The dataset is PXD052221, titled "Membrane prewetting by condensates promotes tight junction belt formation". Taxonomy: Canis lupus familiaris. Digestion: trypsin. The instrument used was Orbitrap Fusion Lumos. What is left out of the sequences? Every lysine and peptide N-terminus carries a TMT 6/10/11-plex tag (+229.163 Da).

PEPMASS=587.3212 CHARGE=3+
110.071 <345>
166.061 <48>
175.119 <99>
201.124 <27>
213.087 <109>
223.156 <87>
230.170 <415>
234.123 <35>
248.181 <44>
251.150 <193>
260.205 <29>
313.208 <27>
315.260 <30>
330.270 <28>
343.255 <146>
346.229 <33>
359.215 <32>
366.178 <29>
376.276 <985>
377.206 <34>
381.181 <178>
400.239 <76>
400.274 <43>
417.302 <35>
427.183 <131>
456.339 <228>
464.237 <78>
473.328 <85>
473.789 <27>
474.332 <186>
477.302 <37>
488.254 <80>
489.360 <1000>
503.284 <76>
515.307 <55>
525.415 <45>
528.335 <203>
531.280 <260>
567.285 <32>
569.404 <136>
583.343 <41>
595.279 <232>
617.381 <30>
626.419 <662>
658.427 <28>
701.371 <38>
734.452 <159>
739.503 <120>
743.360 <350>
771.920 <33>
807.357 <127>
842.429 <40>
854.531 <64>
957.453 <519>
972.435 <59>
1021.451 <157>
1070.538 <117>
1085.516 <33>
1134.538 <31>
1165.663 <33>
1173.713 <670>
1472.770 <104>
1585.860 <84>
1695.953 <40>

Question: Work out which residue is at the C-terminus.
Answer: Lysine [K].

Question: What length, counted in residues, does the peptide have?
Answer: A total of 11 residues.

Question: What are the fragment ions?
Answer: 376.276 (y1 +K); 489.360 (y2 +L); 626.419 (y3 +H); 739.503 (y4 +L); 854.531 (y5 +D); 477.302 (y6++ +V); 583.343 (y8++ +PD); 377.206 (b1 +M(ox)); 464.237 (b2 +S); 595.279 (b3 +M); 807.357 (b5 +PD); 1021.451 (b7 +VD); 1134.538 (b8 +L); 400.239 (b2-CH4SO); 531.280 (b3-CH4SO); 743.360 (b5-CH4SO); 842.429 (b6-CH4SO); 957.453 (b7-CH4SO); 1070.538 (b8-CH4SO); 567.285 (a3); 213.087 (PD internal); 223.156 (LH-CO internal); 251.150 (LH internal); 366.178 (DLH internal); 427.183 (PDVD internal); 110.071 (imm H); 230.170 (tag ion)

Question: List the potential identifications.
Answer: M(ox)SMPDVDLHLK (0.99)

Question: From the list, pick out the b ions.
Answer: b1, b2, b3, b5, b7 and b8.

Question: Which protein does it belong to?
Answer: AHNAK nucleoprotein (AHNAK, A0A8C0MJ24), residues 1187 to 1197 (shared; other genes: 3).